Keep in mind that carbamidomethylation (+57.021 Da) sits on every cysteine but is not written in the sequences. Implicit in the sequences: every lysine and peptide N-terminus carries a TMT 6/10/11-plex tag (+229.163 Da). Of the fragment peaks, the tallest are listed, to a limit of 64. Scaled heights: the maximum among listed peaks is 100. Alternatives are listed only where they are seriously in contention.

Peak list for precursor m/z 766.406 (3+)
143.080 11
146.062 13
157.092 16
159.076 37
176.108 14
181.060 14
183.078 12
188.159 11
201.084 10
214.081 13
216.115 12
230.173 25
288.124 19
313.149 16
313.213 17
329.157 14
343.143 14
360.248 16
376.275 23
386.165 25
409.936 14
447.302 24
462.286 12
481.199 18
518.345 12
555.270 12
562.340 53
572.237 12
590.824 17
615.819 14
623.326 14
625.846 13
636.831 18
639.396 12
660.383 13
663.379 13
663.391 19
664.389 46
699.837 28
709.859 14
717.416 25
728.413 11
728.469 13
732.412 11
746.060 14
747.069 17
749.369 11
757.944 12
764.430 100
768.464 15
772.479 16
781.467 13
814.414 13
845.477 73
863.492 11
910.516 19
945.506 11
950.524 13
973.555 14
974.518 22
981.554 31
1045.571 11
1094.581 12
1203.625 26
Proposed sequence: M[Oxidation]LVAGQEAGTSGSVTTDAK (high)
PTMs: oxidation on M1
Formula: C90[13C]8H167N23[15N]2O35S
Backbone bonds with an ion: 12 of 18
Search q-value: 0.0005
Protein match: Putative lipid kinase (HaLaN_08498, A0A699Z158)
Precursor neutral mass: 2296.196 Da
Peak identities: 376.275 y1 | 562.340 y3 | 663.391 y4 | 764.430 y5 | 863.492 y6 | 950.524 y7 | 1094.581 y9 | 660.383 b4 | 717.416 b5 | 845.477 b6 | 974.518 b7 | 1045.571 b8 | 1203.625 b10 | 910.516 b7-CH4SO | 981.554 b8-CH4SO | 462.286 a2 | 386.165 int AGQE

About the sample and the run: Sample details: organism: Haematococcus pluvialis; material: extracellular vesicles from culture medium; treatment: high light (350 µmol/m2/s) and sodium acetate (45 mM) stress; extract: exosome protein extraction kit, tryptic peptides; method: TMT labelling, HPLC fractionation, LC-MS/MS. Cleavage enzyme: trypsin.